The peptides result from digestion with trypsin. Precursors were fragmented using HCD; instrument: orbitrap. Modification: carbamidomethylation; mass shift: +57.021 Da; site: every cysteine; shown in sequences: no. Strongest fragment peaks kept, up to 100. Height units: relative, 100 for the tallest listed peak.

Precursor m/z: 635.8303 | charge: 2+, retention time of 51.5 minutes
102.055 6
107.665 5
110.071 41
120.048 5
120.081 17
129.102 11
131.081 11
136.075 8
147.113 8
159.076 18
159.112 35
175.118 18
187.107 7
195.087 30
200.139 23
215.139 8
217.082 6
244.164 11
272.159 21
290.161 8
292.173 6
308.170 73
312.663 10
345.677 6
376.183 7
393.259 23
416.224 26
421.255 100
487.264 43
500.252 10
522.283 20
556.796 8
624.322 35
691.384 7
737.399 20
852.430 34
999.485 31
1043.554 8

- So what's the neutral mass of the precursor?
  Applying (m/z − 1.00728) × 2 yields 1269.646 Da.

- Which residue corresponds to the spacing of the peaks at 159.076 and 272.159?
  The distance between the peaks is 113.083, which fits the residue mass of leucine or isoleucine (L/I), 113.084.

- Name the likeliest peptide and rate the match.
  * SAIFDLHAGPSR	confident, 99%

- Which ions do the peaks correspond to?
  immonium H at 110.071, immonium F at 120.081, a2 at 131.081, b2 at 159.076, y1 at 175.118, a3 at 244.164, b3 at 272.159, y6^2+ at 312.663, IFD internal at 376.183, y4 at 416.224, y5 at 487.264, y9^2+ at 500.252, y10^2+ at 556.796, y6 at 624.322, y7 at 737.399, y8 at 852.430, y9 at 999.485

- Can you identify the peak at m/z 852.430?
  The ion y8 gives the peak at m/z 852.430; it corresponds to the last 8 residues (DLHAGPSR), charge 1+.

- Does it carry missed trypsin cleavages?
  The peptide contains none.